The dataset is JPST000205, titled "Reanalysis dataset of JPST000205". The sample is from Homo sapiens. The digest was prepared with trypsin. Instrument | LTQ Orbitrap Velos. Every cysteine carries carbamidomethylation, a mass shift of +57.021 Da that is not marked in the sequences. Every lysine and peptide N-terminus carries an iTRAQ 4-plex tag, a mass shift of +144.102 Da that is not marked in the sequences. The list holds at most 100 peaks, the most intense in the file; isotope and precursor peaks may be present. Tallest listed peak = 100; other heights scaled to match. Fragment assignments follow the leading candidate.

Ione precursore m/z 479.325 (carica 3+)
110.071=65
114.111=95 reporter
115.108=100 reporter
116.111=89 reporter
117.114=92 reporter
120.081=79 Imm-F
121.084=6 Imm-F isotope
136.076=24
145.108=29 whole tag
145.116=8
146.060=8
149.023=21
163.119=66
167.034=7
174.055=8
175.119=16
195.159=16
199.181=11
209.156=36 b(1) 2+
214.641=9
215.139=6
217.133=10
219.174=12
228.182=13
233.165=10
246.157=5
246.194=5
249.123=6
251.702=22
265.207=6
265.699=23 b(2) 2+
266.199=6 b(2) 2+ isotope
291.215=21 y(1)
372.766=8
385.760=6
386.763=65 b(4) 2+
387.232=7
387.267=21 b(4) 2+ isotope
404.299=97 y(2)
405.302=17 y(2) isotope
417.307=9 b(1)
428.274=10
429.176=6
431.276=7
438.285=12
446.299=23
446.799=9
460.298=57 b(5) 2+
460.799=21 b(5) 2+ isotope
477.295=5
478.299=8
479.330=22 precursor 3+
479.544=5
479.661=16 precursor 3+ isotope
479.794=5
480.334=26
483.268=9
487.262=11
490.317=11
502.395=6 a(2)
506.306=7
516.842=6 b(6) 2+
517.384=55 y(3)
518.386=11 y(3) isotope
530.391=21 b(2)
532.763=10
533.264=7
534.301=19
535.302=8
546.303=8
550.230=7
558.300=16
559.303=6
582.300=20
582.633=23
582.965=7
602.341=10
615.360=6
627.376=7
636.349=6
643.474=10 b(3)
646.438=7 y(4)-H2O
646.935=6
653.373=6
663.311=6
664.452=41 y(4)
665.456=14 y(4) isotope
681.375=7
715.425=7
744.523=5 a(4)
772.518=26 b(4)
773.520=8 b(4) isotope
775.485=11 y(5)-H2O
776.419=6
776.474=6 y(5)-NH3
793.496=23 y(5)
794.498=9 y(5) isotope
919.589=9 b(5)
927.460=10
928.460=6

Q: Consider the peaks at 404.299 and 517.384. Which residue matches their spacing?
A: Difference 113.085, in line with leucine or isoleucine (L/I) (residue mass 113.084).

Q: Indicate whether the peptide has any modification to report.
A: No, there is none to report.

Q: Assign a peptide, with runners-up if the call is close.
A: KLIEFLLK
Probability correct: 0.99
Alternatives: none in contention

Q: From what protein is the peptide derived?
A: Serine/threonine-protein phosphatase 6 regulatory subunit 3 (PPP6R3, Q5H9R7), residues 43 to 50.

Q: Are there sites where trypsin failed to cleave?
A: 1 skipped, after K1.

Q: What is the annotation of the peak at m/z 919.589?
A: Peak m/z 919.589 -> b(5): the first 5 residues (KLIEF), charge 1+.